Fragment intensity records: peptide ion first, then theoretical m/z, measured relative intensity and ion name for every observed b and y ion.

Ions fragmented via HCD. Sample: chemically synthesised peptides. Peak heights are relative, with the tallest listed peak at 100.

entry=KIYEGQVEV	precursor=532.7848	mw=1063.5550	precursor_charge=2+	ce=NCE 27
|m/e|Intensity|annotation|
|:---|:---|:---|
|118.086|35|y1|
|242.186|4|b2|
|247.129|14|y2|
|346.197|9|y3|
|360.190|14|b6^2|
|405.250|6|b3|
|409.724|8|b7^2|
|474.245|6|b8^2|
|531.277|2|y5|
|534.292|12|b4|
|591.314|3|b5|
|660.320|2|y6|
|719.372|77|b6|
|818.441|100|b7|
|823.383|3|y7|
|947.483|65|b8|

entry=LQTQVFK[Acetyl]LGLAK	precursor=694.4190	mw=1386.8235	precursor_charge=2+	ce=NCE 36
|m/e|Intensity|annotation|
|:---|:---|:---|
|147.113|21|y1|
|218.150|36|y2|
|242.150|100|b2|
|331.234|12|y3|
|343.198|16|b3|
|388.255|74|y4|
|409.760|3|y7^2|
|471.256|5|b4|
|501.340|69|y5|
|570.325|3|b5|
|671.445|47|y6|
|717.393|2|b6|
|818.513|91|y7|
|887.499|1|b7|
|917.582|54|y8|
|1045.641|18|y9|
|1146.688|51|y10|

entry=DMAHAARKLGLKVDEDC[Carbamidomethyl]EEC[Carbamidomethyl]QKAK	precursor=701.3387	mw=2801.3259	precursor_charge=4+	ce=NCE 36
|m/e|Intensity|annotation|
|:---|:---|:---|
|147.113|84|y1|
|218.150|100|y2|
|247.075|95|b2|
|317.671|12|y5^2|
|318.112|9|b3|
|346.245|49|y3|
|377.177|7|b7^2|
|431.580|5|b12^3|
|441.224|9|b8^2|
|455.171|47|b4|
|474.303|19|y4|
|497.766|14|b9^2|
|502.945|16|b14^3|
|526.208|19|b5|
|526.277|9|b10^2|
|526.729|35|y8^2|
|545.959|9|b15^3|
|582.819|19|b11^2|
|634.334|67|y5|
|637.645|9|b17^3|
|646.866|35|b12^2|
|648.763|9|y10^2|
|680.659|9|b18^3|
|696.401|33|b13^2|
|706.277|7|y11^2|
|723.674|12|b19^3|
|753.914|30|b14^2|
|755.811|5|y12^2|
|759.716|12|y19^3|
|763.377|63|y6|
|783.395|44|y20^3|
|818.435|23|b15^2|
|829.081|30|y21^3|
|852.760|26|y22^3|
|875.949|35|b16^2|
|881.441|12|b8|
|892.419|35|y7|
|904.911|7|y15^2|
|955.964|16|b17^2|
|994.525|7|b9|
|1020.485|12|b18^2|
|1052.450|16|y8|
|1085.007|12|b19^2|
|1164.631|7|b11|
|1167.477|12|y9|
|1411.546|5|y11|

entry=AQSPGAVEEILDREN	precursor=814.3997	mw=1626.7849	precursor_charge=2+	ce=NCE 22
|m/e|Intensity|annotation|
|:---|:---|:---|
|133.061|1|y1|
|200.103|22|b2|
|262.103|2|y2|
|287.135|23|b3|
|418.204|6|y3|
|441.209|1|b5|
|512.246|5|b6|
|533.231|10|y4|
|594.299|1|y10^2|
|611.315|9|b7|
|646.315|12|y5|
|671.336|100|y12^2|
|683.852|2|b13^2|
|714.852|74|y13^2|
|740.357|3|b8|
|748.373|14|b14^2|
|759.400|5|y6|
|778.881|3|y14^2|
|869.400|2|b9|
|888.442|6|y7|
|982.484|5|b10|
|1017.485|14|y8|
|1095.568|3|b11|
|1116.553|8|y9|
|1187.590|2|y10|
|1210.595|2|b12|
|1244.612|2|y11|
|1341.664|18|y12|
|1428.697|13|y13|

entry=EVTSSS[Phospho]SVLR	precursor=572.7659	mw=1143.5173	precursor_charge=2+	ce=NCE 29
|m/e|Intensity|annotation|
|:---|:---|:---|
|175.119|31|y1|
|229.118|48|b2|
|288.203|18|y2|
|330.166|7|b3|
|387.271|9|y3|
|408.187|11|y7^2|
|458.710|20|y8^2|
|641.302|20|y5|
|728.334|64|y6|
|815.366|72|y7|
|916.414|100|y8|

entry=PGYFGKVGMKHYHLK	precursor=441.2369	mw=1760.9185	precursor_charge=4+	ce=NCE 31
|m/e|Intensity|annotation|
|:---|:---|:---|
|147.113|100|y1|
|155.081|59|b2|
|260.197|51|y2|
|280.663|6|y4^2|
|318.145|61|b3|
|325.668|8|b6^2|
|349.193|52|y5^2|
|371.539|10|y9^3|
|375.203|9|b7^2|
|397.256|34|y3|
|401.543|4|b11^3|
|403.713|4|b8^2|
|413.240|13|y6^2|
|433.245|6|y11^3|
|465.213|16|b4|
|478.760|12|y7^2|
|482.268|29|y12^3|
|501.584|19|b13^3|
|507.271|82|y8^2|
|522.235|14|b5|
|533.281|9|b10^2|
|536.622|10|y13^3|
|539.278|17|b14^3|
|555.629|40|y14^3|
|556.805|74|y9^2|
|560.319|50|y4|
|620.853|11|y10^2|
|649.364|49|y11^2|
|650.330|42|b6|
|697.378|48|y5|
|722.898|51|y12^2|
|749.398|5|b7|
|751.872|5|b13^2|
|825.473|10|y6|
|1013.535|10|y8|

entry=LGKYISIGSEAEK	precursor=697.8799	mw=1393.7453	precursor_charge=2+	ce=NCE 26
|m/e|Intensity|annotation|
|:---|:---|:---|
|147.113|9|y1|
|276.155|6|y2|
|299.208|33|b3|
|347.193|12|y3|
|462.271|70|b4|
|476.235|3|y4|
|563.267|6|y5|
|575.355|45|b5|
|612.827|52|y11^2|
|620.289|48|y6|
|641.338|36|y12^2|
|662.387|12|b6|
|733.373|24|y7|
|775.471|12|b7|
|820.405|100|y8|
|933.489|73|y9|
|1096.552|73|y10|
|1248.647|6|b12|

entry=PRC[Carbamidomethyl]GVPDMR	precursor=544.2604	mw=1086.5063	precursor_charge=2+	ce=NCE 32
|m/e|Intensity|annotation|
|:---|:---|:---|
|175.119|11|y1|
|254.161|5|b2|
|306.159|100|y2|
|391.684|1|b7^2|
|518.239|3|y4|
|570.282|4|b5|
|674.329|2|y6|
|782.361|64|b7|
|834.360|5|y7|
|913.402|2|b8|